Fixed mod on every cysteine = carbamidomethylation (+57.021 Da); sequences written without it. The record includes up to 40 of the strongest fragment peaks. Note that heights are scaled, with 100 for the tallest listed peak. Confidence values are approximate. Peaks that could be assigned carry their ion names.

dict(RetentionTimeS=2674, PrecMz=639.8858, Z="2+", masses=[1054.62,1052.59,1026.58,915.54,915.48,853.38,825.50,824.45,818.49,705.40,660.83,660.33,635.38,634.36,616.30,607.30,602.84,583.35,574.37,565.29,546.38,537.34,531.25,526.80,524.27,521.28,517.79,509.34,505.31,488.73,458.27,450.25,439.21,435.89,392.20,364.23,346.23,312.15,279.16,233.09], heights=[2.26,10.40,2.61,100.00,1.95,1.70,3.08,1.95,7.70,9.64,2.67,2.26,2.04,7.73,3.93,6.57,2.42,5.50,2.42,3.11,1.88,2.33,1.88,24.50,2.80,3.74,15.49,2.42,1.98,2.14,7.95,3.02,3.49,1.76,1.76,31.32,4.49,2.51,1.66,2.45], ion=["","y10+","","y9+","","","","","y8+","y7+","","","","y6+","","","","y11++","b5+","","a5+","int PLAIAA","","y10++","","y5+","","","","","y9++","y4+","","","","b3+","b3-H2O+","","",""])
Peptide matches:
* LLHPLAIAAFGR (confidence 99%)
Modified residues: none
Theoretical neutral mass: 1277.7608 Da
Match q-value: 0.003
Precursor neutral mass: 1277.757 Da
Cleavage: one end was not made by the enzyme
Order not fixed by the main ion series: A9-R12

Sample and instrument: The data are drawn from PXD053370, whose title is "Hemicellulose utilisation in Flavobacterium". Origin (species): Flavobacterium sp. F52. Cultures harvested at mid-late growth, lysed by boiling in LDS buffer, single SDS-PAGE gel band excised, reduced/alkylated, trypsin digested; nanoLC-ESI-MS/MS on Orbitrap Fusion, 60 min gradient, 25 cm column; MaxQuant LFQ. Experimental condition: strain: DSM2064 (UW101); material: whole cells; medium: minimal A medium with xyloglucan. Protein cleavage by trypsin. Instrument | Orbitrap Fusion.